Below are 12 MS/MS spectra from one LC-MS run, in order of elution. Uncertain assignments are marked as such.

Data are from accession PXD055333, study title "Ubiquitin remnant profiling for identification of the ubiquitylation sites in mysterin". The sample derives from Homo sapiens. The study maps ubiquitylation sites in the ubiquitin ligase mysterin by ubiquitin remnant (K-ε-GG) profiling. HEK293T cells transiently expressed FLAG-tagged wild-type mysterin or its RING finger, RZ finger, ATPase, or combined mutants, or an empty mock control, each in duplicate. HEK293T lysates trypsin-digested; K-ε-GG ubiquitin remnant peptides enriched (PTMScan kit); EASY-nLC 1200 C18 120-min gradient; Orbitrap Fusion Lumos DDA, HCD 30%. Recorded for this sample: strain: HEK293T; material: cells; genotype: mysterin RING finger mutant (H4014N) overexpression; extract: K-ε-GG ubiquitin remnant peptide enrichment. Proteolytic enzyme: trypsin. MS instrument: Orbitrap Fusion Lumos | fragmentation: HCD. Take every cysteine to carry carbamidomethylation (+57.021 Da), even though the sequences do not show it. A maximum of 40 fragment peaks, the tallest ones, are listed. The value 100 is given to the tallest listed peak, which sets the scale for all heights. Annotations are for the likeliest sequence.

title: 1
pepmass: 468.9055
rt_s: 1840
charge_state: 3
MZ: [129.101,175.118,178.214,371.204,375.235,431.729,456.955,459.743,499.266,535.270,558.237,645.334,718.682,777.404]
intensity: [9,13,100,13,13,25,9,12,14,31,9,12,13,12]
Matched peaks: 175.118 y1 | 371.204 b3 | 375.235 y3 | 499.266 b4 | 535.270 y4 | 777.404 y5
Best match: RVDQEK[GG]CTVR
Estimated probability: 0.99

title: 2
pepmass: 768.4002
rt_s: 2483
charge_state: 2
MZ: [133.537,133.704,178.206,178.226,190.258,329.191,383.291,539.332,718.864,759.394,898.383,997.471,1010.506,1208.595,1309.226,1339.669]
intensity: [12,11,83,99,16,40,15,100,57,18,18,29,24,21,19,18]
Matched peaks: 329.191 y3 | 539.332 y5 | 718.864 y12²⁺ | 759.394 p-H2O²⁺ | 997.471 b8 | 1010.506 y9 | 1339.669 y11
Best match: VPSK[GG]NQNDPLPGR
Estimated probability: 0.90

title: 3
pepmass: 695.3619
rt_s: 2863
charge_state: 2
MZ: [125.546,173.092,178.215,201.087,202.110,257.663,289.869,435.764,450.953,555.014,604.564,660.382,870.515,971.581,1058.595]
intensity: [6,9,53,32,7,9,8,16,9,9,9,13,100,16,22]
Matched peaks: 173.092 a2 | 201.087 b2 | 435.764 y7²⁺ | 660.382 y5 | 870.515 y7 | 971.581 y8 | 1058.595 y9
Best match: AEMSTPLSVK[GG]GR
Estimated probability: 0.90

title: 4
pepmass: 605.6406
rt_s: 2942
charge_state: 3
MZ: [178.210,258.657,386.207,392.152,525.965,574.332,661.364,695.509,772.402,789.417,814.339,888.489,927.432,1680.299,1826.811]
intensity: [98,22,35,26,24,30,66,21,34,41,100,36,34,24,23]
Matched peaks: 386.207 y6-H2O²⁺ | 574.332 y4 | 661.364 y5 | 772.402 y6-NH3 | 789.417 y6 | 814.339 b7 | 888.489 y7 | 927.432 b8
Best match: CPQVEEAIVQSGQK[GG]K
Estimated probability: 0.90

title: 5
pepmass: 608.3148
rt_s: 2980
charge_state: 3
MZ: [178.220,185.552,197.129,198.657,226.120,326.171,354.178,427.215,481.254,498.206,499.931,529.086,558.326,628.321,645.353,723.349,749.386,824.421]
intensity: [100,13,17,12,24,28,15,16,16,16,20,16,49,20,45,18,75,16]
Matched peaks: 197.129 a2 | 226.120 internal-PQ | 326.171 b3 | 354.178 internal-PQQ | 558.326 y5 | 628.321 y6-NH3 | 645.353 y6 | 749.386 y12²⁺
Best match: [Gln->pyro-Glu]-QITPQQQEK[GG]SPVNTK
Estimated probability: 0.60
Runners-up: another sequence or form [0.40]

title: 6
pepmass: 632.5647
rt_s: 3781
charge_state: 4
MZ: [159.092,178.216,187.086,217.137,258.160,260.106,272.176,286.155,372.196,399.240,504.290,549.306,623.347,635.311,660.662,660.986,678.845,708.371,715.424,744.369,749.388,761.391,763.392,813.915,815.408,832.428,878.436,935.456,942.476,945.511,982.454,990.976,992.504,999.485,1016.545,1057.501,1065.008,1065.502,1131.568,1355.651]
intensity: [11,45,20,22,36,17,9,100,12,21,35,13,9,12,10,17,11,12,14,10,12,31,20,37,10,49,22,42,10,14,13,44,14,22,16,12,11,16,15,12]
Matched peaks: 159.092 immonium W | 258.160 a2 | 260.106 internal-MQ | 286.155 b2 | 372.196 y5-H2O²⁺ | 399.240 b3 | 504.290 y3 | 744.369 y5-NH3 | 761.391 y5 | 763.392 y13²⁺ | 813.915 y14²⁺ | 815.408 y6-NH3 | 832.428 y6 | 878.436 y15²⁺ | 935.456 y16²⁺ | 945.511 y7 | 990.976 y17-NH3²⁺ | 999.485 y17²⁺ | 1016.545 y8 | 1065.008 y18²⁺ | 1065.502 y18²⁺ iso1 | 1131.568 y9
Best match: VWIMQNETGISHDAIAQESK[GG]R
Estimated probability: 0.99

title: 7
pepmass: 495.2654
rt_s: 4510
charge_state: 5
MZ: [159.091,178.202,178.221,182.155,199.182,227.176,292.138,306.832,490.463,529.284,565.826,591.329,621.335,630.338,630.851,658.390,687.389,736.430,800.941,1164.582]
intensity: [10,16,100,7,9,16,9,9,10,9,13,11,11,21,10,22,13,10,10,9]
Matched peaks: 159.091 immonium W | 565.826 y10²⁺ | 621.335 y11-H2O²⁺ | 630.338 y11²⁺ | 736.430 y13²⁺ | 800.941 y14²⁺
Best match: NK[GG]EVTWEVLEGEVEKEALKK
Estimated probability: 0.60
Runners-up: another sequence or form [0.40]

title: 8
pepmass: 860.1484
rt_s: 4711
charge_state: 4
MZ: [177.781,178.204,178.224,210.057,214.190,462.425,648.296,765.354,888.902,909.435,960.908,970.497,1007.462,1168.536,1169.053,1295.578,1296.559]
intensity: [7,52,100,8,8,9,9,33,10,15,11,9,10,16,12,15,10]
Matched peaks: 648.296 b11²⁺ | 765.354 y12²⁺ | 909.435 b8 | 1295.578 b11
Best match: DIDHETVVEEQIIGENSPPDYSEYMTGK[GG]K
Estimated probability: 0.55
Runners-up: another sequence or form [0.45]

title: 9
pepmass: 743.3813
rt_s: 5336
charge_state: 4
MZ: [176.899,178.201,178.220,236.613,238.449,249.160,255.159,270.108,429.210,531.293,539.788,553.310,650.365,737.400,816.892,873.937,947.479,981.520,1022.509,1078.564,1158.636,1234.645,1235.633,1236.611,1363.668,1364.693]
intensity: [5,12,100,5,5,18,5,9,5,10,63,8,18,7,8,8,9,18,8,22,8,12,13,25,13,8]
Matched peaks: 270.108 internal-PGD | 539.788 y10²⁺ | 553.310 y5 | 650.365 y6 | 737.400 y7 | 816.892 b14²⁺ | 981.520 y9 | 1022.509 b8 | 1078.564 y10 | 1234.645 b10 | 1363.668 b11
Best match: GIK[GG]DDEHIVLEPGDLFPPFSPPPSPR
Estimated probability: 0.90

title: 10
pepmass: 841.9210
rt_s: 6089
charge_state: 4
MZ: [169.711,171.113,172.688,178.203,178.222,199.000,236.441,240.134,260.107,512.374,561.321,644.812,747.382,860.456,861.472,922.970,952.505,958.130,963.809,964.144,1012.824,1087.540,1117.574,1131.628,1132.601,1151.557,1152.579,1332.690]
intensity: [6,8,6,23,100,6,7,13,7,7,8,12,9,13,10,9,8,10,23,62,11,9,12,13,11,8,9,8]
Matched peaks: 171.113 b2 | 240.134 b3-H2O | 644.812 y12²⁺ | 922.970 y17²⁺ | 963.809 y25³⁺ | 964.144 y25³⁺ iso1 | 1012.824 y26³⁺ | 1117.574 y19²⁺ | 1151.557 y11
Best match: GISAFPESDNLFK[GG]WVGTIHGAAGTVYEDLR
Estimated probability: 0.60
Runners-up: another sequence or form [0.40]

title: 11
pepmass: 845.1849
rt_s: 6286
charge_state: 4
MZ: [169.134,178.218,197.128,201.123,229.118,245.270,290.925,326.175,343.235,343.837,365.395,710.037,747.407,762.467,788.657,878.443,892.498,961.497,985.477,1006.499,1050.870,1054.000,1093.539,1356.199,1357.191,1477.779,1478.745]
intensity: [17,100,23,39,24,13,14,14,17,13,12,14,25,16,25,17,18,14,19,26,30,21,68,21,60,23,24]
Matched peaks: 201.123 a2 | 229.118 b2 | 326.175 b3 | 343.235 y3 | 747.407 y6 | 878.443 y7 | 892.498 b16²⁺ | 1006.499 y8 | 1093.539 y9 | 1356.199 y22²⁺
Best match: VEPVGNAPLLALVHK[GG]MNNCLSQMEQFPVK
Estimated probability: 0.90

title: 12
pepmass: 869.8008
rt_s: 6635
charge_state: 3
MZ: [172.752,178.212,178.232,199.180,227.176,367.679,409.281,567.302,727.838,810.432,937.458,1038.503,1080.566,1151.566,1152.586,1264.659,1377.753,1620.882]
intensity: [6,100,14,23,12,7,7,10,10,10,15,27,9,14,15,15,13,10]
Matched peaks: 199.180 a2 | 227.176 b2 | 409.281 b4-H2O | 937.458 y7 | 1038.503 y8 | 1151.566 y9 | 1264.659 y10 | 1377.753 y11
Best match: IITVSMEDVK[GG]ILLTQENPFFR
Estimated probability: 0.90